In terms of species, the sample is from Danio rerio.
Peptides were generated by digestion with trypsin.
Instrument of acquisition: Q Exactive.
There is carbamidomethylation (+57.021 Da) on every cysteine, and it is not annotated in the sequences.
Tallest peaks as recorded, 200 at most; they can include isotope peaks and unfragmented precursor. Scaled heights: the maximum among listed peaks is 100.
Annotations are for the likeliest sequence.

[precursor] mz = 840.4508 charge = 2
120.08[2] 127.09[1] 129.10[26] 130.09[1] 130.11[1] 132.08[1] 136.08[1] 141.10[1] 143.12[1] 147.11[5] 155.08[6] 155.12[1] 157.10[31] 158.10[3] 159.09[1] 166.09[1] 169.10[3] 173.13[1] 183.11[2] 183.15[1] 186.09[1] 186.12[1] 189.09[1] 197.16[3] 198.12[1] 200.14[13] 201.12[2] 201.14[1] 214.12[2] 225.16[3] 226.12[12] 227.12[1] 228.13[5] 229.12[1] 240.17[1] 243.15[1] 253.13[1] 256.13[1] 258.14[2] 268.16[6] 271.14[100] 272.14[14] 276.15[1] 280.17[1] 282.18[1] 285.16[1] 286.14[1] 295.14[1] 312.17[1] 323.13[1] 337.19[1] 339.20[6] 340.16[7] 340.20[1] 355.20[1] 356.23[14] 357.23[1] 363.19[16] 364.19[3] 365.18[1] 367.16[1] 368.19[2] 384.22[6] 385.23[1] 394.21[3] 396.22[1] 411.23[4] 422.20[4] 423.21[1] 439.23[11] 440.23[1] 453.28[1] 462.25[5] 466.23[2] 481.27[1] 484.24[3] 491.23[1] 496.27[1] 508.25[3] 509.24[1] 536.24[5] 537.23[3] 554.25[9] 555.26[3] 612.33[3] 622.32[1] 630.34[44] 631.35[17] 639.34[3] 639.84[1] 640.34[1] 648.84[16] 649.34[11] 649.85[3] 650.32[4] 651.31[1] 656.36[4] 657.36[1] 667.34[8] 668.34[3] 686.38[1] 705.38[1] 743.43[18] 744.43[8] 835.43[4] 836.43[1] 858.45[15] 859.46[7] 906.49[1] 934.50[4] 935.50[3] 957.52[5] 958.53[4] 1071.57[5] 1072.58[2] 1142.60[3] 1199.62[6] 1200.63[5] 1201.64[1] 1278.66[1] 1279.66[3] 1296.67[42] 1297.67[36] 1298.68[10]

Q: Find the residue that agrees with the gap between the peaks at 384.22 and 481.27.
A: The two peaks differ by 97.05; this matches proline (P), residue mass 97.05.

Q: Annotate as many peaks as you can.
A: internal PG-CO (127.09), a2 (129.10), y1-NH3 (130.09), a2 iso1 (130.11), internal PA-CO (141.10), y1 (147.11), internal PG (155.08), b2 (157.10), b2 iso1 (158.10), internal PA (169.10), internal AN (186.09), internal VN-CO (186.12), internal NL-CO (200.14), internal DL-CO (201.12), internal NL-CO iso1 (201.14), internal VN (214.12), internal PGA (226.12), internal PGA iso1 (227.12), internal NL (228.13), internal DL (229.12), a3 (243.15), b3-H2O (253.13), y2-H2O (258.14), internal LPG (268.16), b3 (271.14), b3 iso1 (272.14), y2 (276.15), internal LPA (282.18), internal ANV (285.16), internal LPGA (339.20), internal PGAN (340.16), internal PAVS (355.20), a4 (356.23), a4 iso1 (357.23), y3 (363.19), y3 iso1 (364.19), b4 (384.22), b4 iso1 (385.23), internal PGANV (439.23), internal PGANV iso1 (440.23), a5 (453.28), y4 (462.25), b5 (481.27), internal PAVSE (484.24), internal PGANVD (554.25), internal PGANVD iso1 (555.26), y6-H2O (612.33), y6 (630.34), y6 iso1 (631.35), y13-H2O++ (639.84), y13-H2O++ iso1 (640.34), y13++ (648.84), y13++ iso1 (649.34), y13++ iso2 (649.85), y14++ (705.38), y7 (743.43), y7 iso1 (744.43), y8 (858.45), y8 iso1 (859.46), y9 (957.52), y9 iso1 (958.53), y10 (1071.57), y10 iso1 (1072.58), y11 (1142.60), y12 (1199.62), y12 iso1 (1200.63), y12 iso2 (1201.64), y13-H2O (1278.66), y13-NH3 (1279.66), y13 (1296.67), y13 iso1 (1297.67), y13 iso2 (1298.68)

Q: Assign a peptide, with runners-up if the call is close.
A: GVNLPGANVDLPAVSEK [99%]

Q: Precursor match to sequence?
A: Calculated m/z 840.4518 implies an error of -1.2 ppm.